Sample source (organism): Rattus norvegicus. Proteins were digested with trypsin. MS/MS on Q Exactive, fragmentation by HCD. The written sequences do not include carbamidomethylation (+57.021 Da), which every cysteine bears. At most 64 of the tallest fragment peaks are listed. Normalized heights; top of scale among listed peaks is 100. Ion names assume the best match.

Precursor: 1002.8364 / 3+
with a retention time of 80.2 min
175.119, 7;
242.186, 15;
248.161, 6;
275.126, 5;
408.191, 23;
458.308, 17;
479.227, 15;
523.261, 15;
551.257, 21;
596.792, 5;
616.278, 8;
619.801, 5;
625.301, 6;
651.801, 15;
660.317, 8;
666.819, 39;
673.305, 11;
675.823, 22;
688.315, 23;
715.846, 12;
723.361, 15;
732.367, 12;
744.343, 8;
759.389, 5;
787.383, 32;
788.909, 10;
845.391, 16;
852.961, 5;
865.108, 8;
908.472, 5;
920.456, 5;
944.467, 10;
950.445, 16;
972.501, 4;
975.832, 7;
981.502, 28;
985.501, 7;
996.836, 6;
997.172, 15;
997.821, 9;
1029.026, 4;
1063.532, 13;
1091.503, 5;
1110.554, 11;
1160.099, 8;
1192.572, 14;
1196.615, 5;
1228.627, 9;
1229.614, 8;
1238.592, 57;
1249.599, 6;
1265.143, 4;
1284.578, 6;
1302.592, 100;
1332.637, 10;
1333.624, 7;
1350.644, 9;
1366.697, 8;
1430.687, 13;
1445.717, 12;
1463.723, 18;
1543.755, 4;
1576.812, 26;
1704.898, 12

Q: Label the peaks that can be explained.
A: 248.161 -> y2; 408.191 -> y3; 479.227 -> y4; 616.278 -> y5; 673.305 -> y6; 744.343 -> y7; 845.391 -> y8; 944.467 -> y9; 1091.503 -> y10; 1302.592 -> y12; 651.801 -> y12²⁺; 1430.687 -> y13; 715.846 -> y13²⁺; 1543.755 -> y14; 1029.026 -> y19²⁺; 1110.554 -> y20²⁺; 1160.099 -> y21²⁺; 1228.627 -> y22²⁺; 551.257 -> b5; 688.315 -> b6; 787.383 -> b7; 950.445 -> b8; 1063.532 -> b9; 1192.572 -> b10; 596.792 -> b10²⁺; 1249.599 -> b11; 625.301 -> b11²⁺; 1350.644 -> b12; 675.823 -> b12²⁺; 1463.723 -> b13; 732.367 -> b13²⁺; 1576.812 -> b14; 788.909 -> b14²⁺; 1704.898 -> b15; 852.961 -> b15²⁺; 1238.592 -> y12-CH4SO; 1284.578 -> y12-H2O; 619.801 -> y12-CH4SO²⁺; 1366.697 -> y13-CH4SO; 523.261 -> b9-H2O²⁺; 1332.637 -> b12-H2O; 1333.624 -> b12-NH3; 666.819 -> b12-H2O²⁺; 1445.717 -> b13-H2O; 723.361 -> b13-H2O²⁺; 660.317 -> a6; 759.389 -> a7; 981.502 -> parent-CH4SO³⁺; 996.836 -> parent-H2O³⁺; 997.172 -> parent-NH3³⁺; 242.186 -> int. LK; 275.126 -> int. HH

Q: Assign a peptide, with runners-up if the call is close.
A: ALNDHHVYLEGTLLKPNM(ox)VTAGHACTK
Probability: 0.99